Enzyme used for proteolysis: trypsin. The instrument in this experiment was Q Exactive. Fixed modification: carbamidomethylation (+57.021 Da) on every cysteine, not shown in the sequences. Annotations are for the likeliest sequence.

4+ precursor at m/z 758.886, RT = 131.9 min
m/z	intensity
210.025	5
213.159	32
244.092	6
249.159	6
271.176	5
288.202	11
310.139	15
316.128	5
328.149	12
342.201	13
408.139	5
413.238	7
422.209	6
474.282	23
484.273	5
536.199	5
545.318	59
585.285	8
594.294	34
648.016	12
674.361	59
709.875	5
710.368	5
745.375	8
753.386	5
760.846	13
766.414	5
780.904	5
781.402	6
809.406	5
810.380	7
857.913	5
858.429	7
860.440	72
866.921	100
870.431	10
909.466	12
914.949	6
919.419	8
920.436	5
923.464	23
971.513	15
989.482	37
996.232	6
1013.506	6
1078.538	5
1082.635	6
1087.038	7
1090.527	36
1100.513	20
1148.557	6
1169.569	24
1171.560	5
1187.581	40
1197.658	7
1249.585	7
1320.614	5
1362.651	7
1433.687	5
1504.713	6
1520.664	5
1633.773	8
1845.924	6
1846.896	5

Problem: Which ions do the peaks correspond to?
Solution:
288.202: y2 +IR
474.282: y3 +W
545.318: y4 +A
674.361: y5 +E
860.440: y6 +W
989.482: y7 +E
1090.527: y8 +T
1187.581: y9 +P
594.294: y9²⁺
213.159: b2 +IV
342.201: b3 +E
413.238: b4 +A
484.273: b5 +A
745.375: b13²⁺
780.904: b14²⁺ +A
809.406: b15²⁺ +G
866.921: b16²⁺ +D
1845.924: b17 +I
923.464: b17²⁺
1087.038: b20²⁺ +PTE
271.176: y2-NH3
422.209: y6-NH3²⁺
1169.569: y9-H2O
585.285: y9-H2O²⁺
857.913: b16-H2O²⁺
914.949: b17-NH3²⁺
1013.506: b19-H2O²⁺
1171.560: b21-NH3²⁺
244.092: int. AGD
310.139: int. PTE-H2O
316.128: int. EW
328.149: int. PTE
408.139: int. DYE
781.402: b14²⁺ 13C

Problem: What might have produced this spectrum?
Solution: IVEAANKKEVDYEAGDIPTEWEAWIR
Confidence: fairly confident
Also possible: none in contention

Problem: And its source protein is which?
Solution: NADH dehydrogenase [ubiquinone] 1 alpha subcomplex assembly factor 2 (NDUFAF2, Q8N183, Homo sapiens), residues 51 to 76.